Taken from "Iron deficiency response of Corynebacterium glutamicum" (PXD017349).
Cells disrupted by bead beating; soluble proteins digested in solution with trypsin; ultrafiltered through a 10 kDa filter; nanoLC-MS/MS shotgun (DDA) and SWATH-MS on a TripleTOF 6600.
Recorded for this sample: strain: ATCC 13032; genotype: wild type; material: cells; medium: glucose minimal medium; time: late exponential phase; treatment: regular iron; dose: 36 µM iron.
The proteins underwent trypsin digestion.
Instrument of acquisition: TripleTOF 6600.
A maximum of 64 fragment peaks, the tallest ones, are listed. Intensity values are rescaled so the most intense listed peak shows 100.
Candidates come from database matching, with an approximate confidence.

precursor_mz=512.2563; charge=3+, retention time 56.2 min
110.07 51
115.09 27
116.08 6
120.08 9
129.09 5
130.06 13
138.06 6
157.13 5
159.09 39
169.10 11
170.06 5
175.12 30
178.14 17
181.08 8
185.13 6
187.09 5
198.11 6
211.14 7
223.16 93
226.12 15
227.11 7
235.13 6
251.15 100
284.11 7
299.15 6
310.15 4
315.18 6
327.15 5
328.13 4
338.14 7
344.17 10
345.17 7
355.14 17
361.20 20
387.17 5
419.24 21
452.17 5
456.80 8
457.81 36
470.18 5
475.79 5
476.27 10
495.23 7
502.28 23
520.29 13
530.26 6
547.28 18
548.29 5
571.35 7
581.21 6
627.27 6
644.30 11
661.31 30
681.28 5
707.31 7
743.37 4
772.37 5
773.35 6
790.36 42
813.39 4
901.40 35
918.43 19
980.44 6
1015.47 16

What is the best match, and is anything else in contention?
HLPATPQENWWR (near certain, 99%)

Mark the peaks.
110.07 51 immonium H
115.09 27 ?
116.08 6 ?
120.08 9 ?
129.09 5 ?
130.06 13 ?
138.06 6 ?
157.13 5 ?
159.09 39 immonium W
169.10 11 int. PA
170.06 5 ?
175.12 30 y1
178.14 17 ?
181.08 8 ?
185.13 6 ?
187.09 5 ?
198.11 6 ?
211.14 7 int. LP
223.16 93 a2
226.12 15 int. PQ
227.11 7 ?
235.13 6 ?
251.15 100 b2
284.11 7 ?
299.15 6 ?
310.15 4 ?
315.18 6 ?
327.15 5 ?
328.13 4 ?
338.14 7 ?
344.17 10 y2-NH3
345.17 7 ?
355.14 17 ?
361.20 20 y2
387.17 5 y5-NH3^2+
419.24 21 b4
452.17 5 ?
456.80 8 ?
457.81 36 ?
470.18 5 ?
475.79 5 ?
476.27 10 ?
495.23 7 ?
502.28 23 b5-H2O
520.29 13 b5
530.26 6 y3-NH3
547.28 18 y3
548.29 5 ?
571.35 7 ?
581.21 6 ?
627.27 6 ?
644.30 11 y4-NH3
661.31 30 y4
681.28 5 ?
707.31 7 ?
743.37 4 ?
772.37 5 ?
773.35 6 ?
790.36 42 y5
813.39 4 ?
901.40 35 y6-NH3
918.43 19 y6
980.44 6 ?
1015.47 16 y7

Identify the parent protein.
NH(3)-dependent NAD(+) synthetase (nadE, Q8NMN7), residues 266 to 277.

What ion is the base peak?
Ion b2 is the peak at m/z 251.15: the first 2 residues (HL), charge 1+.

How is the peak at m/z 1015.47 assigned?
The m/z 1015.47 peak is y7, meaning the last 7 residues (PQENWWR), charge 1+.

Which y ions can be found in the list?
y1, y2, y3, y4, y5, y6 and y7.